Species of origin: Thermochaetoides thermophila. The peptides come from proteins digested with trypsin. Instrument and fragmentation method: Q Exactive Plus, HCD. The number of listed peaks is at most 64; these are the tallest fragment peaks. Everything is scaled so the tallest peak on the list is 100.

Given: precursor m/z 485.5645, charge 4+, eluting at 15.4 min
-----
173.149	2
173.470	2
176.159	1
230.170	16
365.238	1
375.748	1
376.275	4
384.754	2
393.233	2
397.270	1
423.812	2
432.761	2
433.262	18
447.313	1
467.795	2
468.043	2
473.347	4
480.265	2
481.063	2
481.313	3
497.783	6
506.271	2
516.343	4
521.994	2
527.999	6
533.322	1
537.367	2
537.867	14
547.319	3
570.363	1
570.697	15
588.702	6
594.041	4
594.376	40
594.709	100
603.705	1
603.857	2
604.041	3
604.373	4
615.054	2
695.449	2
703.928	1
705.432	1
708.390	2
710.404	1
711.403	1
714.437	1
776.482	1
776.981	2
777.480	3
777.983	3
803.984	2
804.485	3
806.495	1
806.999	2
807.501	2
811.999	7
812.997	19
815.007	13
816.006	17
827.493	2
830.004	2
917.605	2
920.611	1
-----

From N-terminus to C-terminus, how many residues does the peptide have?
Length: 8 residues.

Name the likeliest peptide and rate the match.
(tmt)-YK(tmt)DEVLK(tmt)K(tmt)
Confidence in the match: 0.99

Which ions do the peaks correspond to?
{"230.17": "intact tag", "365.24": "a1+", "375.75": "b2++", "376.28": "y1+", "393.23": "b1+", "423.81": "y3++", "433.26": "b3++", "473.35": "y4++", "481.06": "precursor-H2O++++", "481.31": "precursor-NH3++++", "497.78": "b4++", "516.34": "y7+++", "521.99": "b7+++", "537.87": "y5++", "547.32": "b5++", "603.86": "b6++"}

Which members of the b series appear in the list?
b1, b2, b3, b4, b5, b6 and b7.